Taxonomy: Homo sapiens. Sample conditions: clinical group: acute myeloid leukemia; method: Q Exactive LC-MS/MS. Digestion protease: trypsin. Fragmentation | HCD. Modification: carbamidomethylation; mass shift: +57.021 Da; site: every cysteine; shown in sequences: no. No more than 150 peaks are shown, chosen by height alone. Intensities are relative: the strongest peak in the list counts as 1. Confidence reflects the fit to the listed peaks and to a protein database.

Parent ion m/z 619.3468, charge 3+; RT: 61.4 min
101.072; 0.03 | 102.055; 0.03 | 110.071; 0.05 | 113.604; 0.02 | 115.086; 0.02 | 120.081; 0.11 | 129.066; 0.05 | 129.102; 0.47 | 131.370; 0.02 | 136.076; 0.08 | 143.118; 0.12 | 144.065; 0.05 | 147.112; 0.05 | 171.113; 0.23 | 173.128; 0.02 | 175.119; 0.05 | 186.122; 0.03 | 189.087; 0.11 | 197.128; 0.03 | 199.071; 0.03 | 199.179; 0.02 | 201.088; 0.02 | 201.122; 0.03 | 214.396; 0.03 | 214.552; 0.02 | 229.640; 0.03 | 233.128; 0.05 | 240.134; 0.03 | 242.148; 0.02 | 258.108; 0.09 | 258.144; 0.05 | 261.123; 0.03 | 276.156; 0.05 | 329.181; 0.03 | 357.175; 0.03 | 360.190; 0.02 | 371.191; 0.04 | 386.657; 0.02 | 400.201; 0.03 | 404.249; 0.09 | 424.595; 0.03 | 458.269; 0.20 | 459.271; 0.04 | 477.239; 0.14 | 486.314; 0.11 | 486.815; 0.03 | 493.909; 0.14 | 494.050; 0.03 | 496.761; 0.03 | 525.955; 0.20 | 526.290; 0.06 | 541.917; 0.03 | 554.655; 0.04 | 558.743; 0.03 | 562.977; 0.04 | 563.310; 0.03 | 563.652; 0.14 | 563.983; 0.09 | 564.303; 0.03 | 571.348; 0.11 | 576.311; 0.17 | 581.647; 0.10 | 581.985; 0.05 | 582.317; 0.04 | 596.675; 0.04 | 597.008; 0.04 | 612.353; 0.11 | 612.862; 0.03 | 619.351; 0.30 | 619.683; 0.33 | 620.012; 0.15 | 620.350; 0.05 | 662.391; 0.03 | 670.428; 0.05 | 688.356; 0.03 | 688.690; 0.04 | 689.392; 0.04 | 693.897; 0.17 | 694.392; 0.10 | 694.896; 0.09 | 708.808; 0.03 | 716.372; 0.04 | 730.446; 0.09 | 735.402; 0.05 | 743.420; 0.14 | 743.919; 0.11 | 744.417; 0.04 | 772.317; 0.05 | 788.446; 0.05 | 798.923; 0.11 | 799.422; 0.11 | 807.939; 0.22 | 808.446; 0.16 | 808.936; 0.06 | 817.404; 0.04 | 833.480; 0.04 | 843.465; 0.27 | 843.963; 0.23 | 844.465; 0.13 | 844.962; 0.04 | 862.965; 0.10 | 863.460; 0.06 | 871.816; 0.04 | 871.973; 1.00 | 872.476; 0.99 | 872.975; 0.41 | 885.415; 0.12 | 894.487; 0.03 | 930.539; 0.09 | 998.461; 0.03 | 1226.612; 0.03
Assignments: 147.11: y1 +K | 276.16: y2 +E | 404.25: y3 +K | 730.45: y6 +NVI | 486.31: y8^2+ +LK | 612.35: y10^2+ +HN[+0.9840] | 693.90: y11^2+ +Y | 743.42: y12^2+ +V | 807.94: y13^2+ +E | 843.47: y14^2+ +A | 871.97: y15^2+ +G | 581.65: y15^3+ | 171.11: b2 +IG | 242.15: b3 +A | 371.19: b4 +E | 885.42: b8 | 129.10: y1-18 | 258.14: y2-18 | 798.92: y13-18^2+ | 862.97: y15-18^2+ | 143.12: a2 | 101.07: int(GA-28) | 129.07: int(GA) | 201.09: int(AE) | 258.11: int(GAE) | 357.18: int(GAEV) | 102.06: imm. E | 110.07: imm. H | 136.08: imm. Y | 486.82: y8^2+ iso1 | 581.99: y15^3+ iso1 | 582.32: y15^3+ iso2 | 743.92: y12^2+ iso1 | 744.42: y12^2+ iso2 | 799.42: y13-18^2+ iso1 | 808.45: y13^2+ iso1 | 843.96: y14^2+ iso1 | 844.47: y14^2+ iso2 | 844.96: y14^2+ iso3 | 863.46: y15-18^2+ iso1 | 872.48: y15^2+ iso1 | 872.98: y15^2+ iso2
Match: IGAEVYHN[+0.9840]LKNVIKEK
ID confidence: confident
PTMs: deamidation on N8; Precursor error: -1.0 ppm; Source protein: Alpha-enolase (ENO1, P06733); Order not fixed by the main ion series: H7-N8, L9-K10, N11-I13